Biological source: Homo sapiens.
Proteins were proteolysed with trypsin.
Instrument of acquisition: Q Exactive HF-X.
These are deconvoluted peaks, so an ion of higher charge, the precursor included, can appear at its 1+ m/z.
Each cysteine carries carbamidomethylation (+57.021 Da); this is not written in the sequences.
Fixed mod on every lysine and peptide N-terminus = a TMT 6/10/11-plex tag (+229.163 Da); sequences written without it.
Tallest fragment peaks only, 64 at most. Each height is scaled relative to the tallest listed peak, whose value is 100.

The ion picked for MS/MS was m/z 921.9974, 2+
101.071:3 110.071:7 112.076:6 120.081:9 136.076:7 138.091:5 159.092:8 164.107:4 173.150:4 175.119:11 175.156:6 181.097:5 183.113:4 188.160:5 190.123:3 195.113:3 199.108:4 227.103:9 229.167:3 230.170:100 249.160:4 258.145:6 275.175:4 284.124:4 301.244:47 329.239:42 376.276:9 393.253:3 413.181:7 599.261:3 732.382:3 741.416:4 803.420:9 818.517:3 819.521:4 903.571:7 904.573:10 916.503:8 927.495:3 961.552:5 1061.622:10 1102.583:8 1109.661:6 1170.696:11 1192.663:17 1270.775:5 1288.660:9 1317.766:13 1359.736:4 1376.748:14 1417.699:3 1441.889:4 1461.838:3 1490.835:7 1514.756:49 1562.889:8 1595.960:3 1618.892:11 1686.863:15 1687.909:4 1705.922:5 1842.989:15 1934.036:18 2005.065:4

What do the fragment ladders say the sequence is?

The 2+ precursor at m/z 921.9974 corresponds to a neutral mass of 1841.980 Da.

Take water plus a proton (19.018) as the start and read the y series from the C-terminus:
y1 175.119: +156.101 = R
y? 732.382: +557.263 = an unread stretch
y? 803.420: +71.038 = A
y? 916.503: +113.083 = L/I
y? 1102.583: +186.080 = W
y? 1288.660: +186.077 = W
y? 1417.699: +129.039 = E
y? 1514.756: +97.057 = P
Last y -> MH+ (whole peptide): 328.23 = V with the terminal +229.16

b ladder as read from the N-terminus, with a proton (1.007) as the base:
b1 329.239: +328.232 = V with the terminal +229.16
b? 741.416: +412.177 = an unread stretch
b? 927.495: +186.079 = W

These steps get as far as VPEWWLA[557.263 Da]R, leaving the gaps open. L is written for L/I.

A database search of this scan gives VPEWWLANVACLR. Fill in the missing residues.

557.263 Da is NVAC[Carbamidomethyl]L, whose residues add up to 557.263.
Its calculated mass is 1841.981 Da, and the precursor gives 1841.980.

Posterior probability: 0.99
Peak labels:
175.119  y1
732.382  y6
803.420  y7
916.503  y8
1102.583  y9
1288.660  y10
1417.699  y11
1514.756  y12
329.239  b1
741.416  b4
927.495  b5
301.244  a1
1842.989  p
413.181  internal-PEW
599.261  internal-PEWW
159.092  Imm-W
230.170  intact tag